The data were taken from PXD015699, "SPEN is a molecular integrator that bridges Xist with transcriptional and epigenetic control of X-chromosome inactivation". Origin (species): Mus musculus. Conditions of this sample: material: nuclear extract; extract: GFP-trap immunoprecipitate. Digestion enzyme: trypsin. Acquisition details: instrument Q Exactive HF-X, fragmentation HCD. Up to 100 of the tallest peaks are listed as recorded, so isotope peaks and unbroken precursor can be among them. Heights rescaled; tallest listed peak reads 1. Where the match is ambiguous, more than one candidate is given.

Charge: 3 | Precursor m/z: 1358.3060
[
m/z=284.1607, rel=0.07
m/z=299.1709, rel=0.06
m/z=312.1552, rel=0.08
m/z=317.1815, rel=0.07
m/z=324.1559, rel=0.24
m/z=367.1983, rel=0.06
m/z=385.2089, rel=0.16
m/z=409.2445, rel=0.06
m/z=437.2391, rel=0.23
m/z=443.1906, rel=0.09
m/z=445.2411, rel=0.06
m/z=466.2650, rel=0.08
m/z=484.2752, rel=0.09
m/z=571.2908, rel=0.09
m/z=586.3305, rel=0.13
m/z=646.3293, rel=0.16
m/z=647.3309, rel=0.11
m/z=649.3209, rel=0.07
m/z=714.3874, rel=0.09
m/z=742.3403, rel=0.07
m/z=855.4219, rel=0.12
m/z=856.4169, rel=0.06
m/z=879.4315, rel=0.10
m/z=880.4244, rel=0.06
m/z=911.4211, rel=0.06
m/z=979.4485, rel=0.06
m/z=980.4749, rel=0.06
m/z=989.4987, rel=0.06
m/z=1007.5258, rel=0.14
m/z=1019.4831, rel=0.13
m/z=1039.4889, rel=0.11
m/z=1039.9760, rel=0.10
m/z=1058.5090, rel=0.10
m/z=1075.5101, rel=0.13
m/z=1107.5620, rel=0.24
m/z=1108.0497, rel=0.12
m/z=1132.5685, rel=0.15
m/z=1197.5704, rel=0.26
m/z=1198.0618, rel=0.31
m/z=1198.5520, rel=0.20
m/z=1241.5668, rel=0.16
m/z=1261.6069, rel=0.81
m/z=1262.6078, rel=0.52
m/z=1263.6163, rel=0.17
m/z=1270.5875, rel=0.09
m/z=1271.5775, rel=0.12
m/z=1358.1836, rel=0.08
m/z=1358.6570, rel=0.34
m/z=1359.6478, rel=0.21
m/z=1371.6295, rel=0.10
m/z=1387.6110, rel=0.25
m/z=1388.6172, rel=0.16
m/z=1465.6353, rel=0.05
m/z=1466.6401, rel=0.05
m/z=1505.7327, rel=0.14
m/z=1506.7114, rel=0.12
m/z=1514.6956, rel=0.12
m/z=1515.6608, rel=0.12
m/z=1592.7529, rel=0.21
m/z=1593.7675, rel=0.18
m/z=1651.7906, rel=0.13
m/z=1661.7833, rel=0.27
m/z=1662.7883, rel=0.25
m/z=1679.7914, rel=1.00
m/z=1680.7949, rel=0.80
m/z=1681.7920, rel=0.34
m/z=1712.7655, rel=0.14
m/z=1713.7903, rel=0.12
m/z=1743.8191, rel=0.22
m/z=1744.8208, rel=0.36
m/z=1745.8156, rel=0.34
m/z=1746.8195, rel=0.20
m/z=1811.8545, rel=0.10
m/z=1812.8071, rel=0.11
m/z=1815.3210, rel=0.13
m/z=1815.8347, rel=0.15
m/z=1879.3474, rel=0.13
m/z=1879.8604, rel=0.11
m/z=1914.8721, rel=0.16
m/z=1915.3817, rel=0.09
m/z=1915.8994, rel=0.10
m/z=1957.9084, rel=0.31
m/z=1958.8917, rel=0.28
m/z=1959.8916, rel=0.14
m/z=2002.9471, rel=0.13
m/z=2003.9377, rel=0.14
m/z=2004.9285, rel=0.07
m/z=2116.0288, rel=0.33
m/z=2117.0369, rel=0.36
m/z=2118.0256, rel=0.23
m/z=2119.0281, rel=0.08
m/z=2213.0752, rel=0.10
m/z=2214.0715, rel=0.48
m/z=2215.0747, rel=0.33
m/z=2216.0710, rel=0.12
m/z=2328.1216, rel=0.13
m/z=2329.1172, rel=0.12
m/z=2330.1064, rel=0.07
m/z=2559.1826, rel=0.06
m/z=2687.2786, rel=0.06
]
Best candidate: ADDTFEALRIEPFSSPPELPDVMKPQDSGGSANEQAVQ
Est. probability: 0.90
Modified residues: none
Molecular formula: C175H270N46O64S
Matched intensity: 54%
Source protein: Elongin-B (Elob, P62869)
Measured neutral mass: 4071.896 Da
Residues whose order the peaks leave open: A1-R9, P12-F13, P16-E18, V22-K24, P25-E34, A36-Q38
Peak identities: b15 at 1679.7914 | b11 at 1261.6069 | b15 M+1 at 1680.7949 | b11 M+1 at 1262.6078 | b19 M+1 at 2117.0369 | b15 M+2 at 1681.7920 | b19 at 2116.0288 | y19 at 1957.9084 | y23++ M+1 at 1198.0618 | b15-H2O at 1661.7833 | y23++ at 1197.5704 | y14 at 1387.6110 | b15-H2O M+1 at 1662.7883 | internal PPE at 324.1559 | b19 M+2 at 2118.0256 | internal PPEL at 437.2391 | b14 at 1592.7529 | b14 M+1 at 1593.7675 | b11 M+2 at 1263.6163 | y14 M+1 at 1388.6172 | b10 at 1132.5685 | b18 M+1 at 2003.9377 | b13 at 1505.7327 | b21 at 2328.1216 | b18 at 2002.9471 | b9 at 1019.4831 | a15 at 1651.7906 | b21 M+1 at 2329.1172 | b19++ at 1058.5090 | b20 at 2213.0752 | internal ANEQ at 443.1906 | b23-H2O++ at 1270.5875 | internal PDVMK at 571.2908 | internal PDV at 312.1552 | b19 M+3 at 2119.0281 | b21 M+2 at 2330.1064 | y7-NH3 at 742.3403 | internal PPELPD at 649.3209 | y3 at 317.1815 | b18 M+2 at 2004.9285 | y4 at 445.2411 | y3-H2O at 299.1709 | y19++ at 979.4485